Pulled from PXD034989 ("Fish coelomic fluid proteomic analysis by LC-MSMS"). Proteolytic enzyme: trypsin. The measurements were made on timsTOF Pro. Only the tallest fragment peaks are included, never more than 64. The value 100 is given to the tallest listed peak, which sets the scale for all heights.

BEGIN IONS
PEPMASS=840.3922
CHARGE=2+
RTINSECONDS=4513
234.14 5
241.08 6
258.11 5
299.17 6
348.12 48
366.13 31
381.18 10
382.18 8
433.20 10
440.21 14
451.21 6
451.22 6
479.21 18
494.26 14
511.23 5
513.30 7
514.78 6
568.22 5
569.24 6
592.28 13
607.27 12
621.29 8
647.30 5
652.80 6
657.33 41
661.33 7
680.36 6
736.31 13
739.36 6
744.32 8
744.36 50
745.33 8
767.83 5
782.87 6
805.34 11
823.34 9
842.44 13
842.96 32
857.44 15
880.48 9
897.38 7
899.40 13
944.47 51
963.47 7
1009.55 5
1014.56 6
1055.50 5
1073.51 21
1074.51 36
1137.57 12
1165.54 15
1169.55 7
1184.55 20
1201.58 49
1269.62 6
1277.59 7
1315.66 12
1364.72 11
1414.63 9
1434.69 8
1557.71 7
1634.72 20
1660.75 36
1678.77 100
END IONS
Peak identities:
mz,ion
234.14,y2+
258.11,int(QE)
348.12,b3-H2O+
366.13,b3+
381.18,y3+
479.21,b4+
494.26,y4+
592.28,y10-H2O++
607.27,b5+
657.33,y5+
680.36,y6-CH4SO+
736.31,b6+
739.36,y12++
744.36,y6+
782.87,y13++
805.34,b7-H2O+
823.34,b7+
857.44,y7+
880.48,y8-CH4SO+
944.47,y8+
1055.50,y9-H2O+
1073.51,y9+
1137.57,y10-CH4SO+
1184.55,y10-NH3+
1201.58,y10+
Sequence: DSYIQESISYIM(ox)SK
Conf.: high
Other contenders: nothing close
Mods: oxidation on M12 | Molecular formula: C73H114N16O27S | Calculated monoisotopic mass: 1678.7760 Da | Precursor error: -3.7 ppm | Intensity explained: 50% | Bond coverage: 12 of 13 | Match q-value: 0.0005 | Protein: Complement C4 (c4, A0A6P6LD37) | Measured neutral mass: 1678.770 Da | Residues the ladder does not order: S13-K14